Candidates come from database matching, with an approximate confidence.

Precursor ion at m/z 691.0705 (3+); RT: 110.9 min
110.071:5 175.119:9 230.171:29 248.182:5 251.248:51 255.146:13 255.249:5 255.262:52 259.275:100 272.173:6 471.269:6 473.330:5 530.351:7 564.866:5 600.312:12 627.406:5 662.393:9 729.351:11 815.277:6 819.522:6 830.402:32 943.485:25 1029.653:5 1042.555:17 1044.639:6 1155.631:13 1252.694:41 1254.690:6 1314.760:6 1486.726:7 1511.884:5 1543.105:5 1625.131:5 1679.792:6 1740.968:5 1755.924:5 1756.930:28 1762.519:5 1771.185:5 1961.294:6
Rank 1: (tmt)-TK(tmt)MPLVITEEQAPR
Match confidence: very high
Could also be: -
Calculated mass: 2070.1913 Da
Precursor error: -0.8 ppm
Matched intensity: 40%
Backbone bonds with an ion: 10 of 13
Source protein: Neural cell adhesion molecule (MGAL_10B029499, A0A8B6EE91)
Species: Mytilus galloprovincialis
Neutral mass: 2070.190 Da
Residues the ladder does not order: T1-M3, Q11-A12
Ion assignments: {"y1": 175.12, "whole tag": 230.17, "y2-NH3": 255.15, "y2": 272.17, "y4": 471.27, "b6++": 564.87, "y5": 600.31, "y6": 729.35, "b3": 819.52, "y7": 830.40, "y8": 943.49, "b5": 1029.65, "y9": 1042.56, "y10": 1155.63, "y11": 1252.69}

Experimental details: Species: Mytilus galloprovincialis. Sample conditions: run type: fraction series; material: gills; mixed conditions: control, solvent control (acetone) and TDCPP 10 µg/L at 7 and 28 days; extract: high pH reversed-phase peptide fraction; fraction: fraction 6. The protein sample was treated with trypsin for digestion. The experiment used LTQ Orbitrap Elite as its mass spectrometer.